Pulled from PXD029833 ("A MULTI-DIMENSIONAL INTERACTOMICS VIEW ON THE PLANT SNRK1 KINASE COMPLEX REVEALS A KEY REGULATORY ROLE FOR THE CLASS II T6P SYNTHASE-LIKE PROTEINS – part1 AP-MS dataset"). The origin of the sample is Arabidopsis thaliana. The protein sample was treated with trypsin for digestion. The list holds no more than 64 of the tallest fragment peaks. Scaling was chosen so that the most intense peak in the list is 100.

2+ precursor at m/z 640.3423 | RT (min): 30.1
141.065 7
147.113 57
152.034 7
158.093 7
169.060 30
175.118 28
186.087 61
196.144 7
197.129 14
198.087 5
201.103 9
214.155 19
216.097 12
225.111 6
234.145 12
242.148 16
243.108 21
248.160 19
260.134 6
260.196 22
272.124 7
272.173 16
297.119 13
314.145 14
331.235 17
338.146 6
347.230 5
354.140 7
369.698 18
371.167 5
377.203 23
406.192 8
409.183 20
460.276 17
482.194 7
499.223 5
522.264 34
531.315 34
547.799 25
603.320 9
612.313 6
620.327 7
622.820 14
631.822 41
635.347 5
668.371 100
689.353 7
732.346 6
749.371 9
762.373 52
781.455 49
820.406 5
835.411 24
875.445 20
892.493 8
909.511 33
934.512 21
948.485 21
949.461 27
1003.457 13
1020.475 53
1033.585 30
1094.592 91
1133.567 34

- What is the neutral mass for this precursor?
  The value is 1278.670 Da, the product of (m/z − 1.00728) and 2.

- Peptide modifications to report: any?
  No.

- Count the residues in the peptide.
  It has 12 residues.

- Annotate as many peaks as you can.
  - y1 +K, 147.113
- y2 +I, 260.196
- y3 +A, 331.235
- y4 +E, 460.276
- y5 +A, 531.315
- y6 +H, 668.371
- y7 +I, 781.455
- y8 +Q, 909.511
- y10 +GQ, 1094.592
- y10 2+, 547.799
- b2 +GQ, 186.087
- b3 +G, 243.108
- b4 +Q, 371.167
- b5 +Q, 499.223
- b6 +I, 612.313
- b7 +H, 749.371
- b8 +A, 820.406
- b10 +EA, 1020.475
- b11 +I, 1133.567
- y8-NH3, 892.493
- y11-NH3 2+, 603.320
- b2-NH3, 169.060
- b4-NH3, 354.140
- b5-NH3, 482.194
- b7-NH3, 732.346
- b10-NH3, 1003.457
- a2, 158.093
- parent-NH3 2+, 631.822
- QI-CO internal, 214.155
- QI internal, 242.148
- AEA internal, 272.124
- QGQ internal, 314.145
- HAE internal, 338.146
- HAEA internal, 409.183

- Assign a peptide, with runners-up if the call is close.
  GQGQQIHAEAIK [99%]

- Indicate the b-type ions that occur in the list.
  b2, b3, b4, b5, b6, b7, b8, b10 and b11.

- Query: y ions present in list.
  y1, y2, y3, y4, y5, y6, y7, y8 and y10.

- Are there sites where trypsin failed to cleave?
  Count: 0.

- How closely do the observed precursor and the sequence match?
  Error in ppm: +1.6 (calculated m/z 640.3413).